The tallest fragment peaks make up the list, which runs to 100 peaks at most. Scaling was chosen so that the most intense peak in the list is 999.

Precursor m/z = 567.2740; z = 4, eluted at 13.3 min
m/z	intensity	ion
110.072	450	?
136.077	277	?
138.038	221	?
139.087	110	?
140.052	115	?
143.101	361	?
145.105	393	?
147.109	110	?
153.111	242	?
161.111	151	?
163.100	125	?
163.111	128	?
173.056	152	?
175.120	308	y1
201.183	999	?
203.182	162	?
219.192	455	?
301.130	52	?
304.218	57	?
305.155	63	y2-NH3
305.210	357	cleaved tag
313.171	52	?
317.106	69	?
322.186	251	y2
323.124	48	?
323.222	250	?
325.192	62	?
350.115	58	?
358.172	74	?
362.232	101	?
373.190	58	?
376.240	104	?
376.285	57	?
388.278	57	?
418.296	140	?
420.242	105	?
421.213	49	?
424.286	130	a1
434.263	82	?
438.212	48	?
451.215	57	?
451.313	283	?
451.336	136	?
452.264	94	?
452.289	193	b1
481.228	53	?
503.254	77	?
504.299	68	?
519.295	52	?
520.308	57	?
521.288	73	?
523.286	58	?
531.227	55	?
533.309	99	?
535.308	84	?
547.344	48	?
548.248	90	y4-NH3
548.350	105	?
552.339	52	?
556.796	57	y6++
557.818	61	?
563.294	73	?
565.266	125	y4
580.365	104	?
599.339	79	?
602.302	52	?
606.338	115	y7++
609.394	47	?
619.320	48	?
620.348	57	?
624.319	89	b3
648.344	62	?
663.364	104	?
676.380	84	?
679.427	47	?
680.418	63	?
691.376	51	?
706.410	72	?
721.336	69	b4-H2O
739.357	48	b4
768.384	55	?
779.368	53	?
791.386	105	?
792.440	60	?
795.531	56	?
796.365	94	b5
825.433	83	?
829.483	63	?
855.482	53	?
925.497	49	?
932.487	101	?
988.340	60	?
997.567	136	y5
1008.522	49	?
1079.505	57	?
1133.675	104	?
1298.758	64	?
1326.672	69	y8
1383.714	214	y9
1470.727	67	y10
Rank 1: (+304.21)-FDGDGSGDVDK(+304.21)NEFR (secure)
Modified residues: an iTRAQ 8-plex tag on the N-terminus and an iTRAQ 8-plex tag on K11
Chemical formula: C83[13C]14H148N26[15N]2O34
Calculated mass: 2265.1123 Da
Share of listed intensity explained: 21%
Observed mass: 2265.067 Da

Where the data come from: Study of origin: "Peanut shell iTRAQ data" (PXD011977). The sample was taken from Arachis hypogaea. Experimental condition: run type: fraction series; material: shell; extract: high-pH reversed-phase peptide fraction; itraq channels: mixed treatment conditions. The peptides result from digestion with trypsin. Spectra from TripleTOF 5600.